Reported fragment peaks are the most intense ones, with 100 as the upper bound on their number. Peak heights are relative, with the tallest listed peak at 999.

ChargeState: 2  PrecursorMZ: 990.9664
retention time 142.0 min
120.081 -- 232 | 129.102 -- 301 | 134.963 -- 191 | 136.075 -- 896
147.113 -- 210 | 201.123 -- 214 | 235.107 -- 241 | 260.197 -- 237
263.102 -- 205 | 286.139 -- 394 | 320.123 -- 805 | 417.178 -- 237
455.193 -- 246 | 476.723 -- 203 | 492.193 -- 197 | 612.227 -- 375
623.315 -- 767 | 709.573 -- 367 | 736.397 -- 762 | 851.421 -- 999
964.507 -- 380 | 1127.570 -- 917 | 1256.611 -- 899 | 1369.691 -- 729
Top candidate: no peptide assigned
Measured neutral mass: 1979.918 Da

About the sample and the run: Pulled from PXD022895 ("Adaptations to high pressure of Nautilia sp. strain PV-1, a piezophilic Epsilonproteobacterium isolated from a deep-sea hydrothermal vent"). organism=Nautilia sp. PV-1. Experimental condition: strain: PV-1; material: cells; genome: NZ_CP026530. Digestion enzyme: trypsin. Acquisition instrument: Q Exactive HF.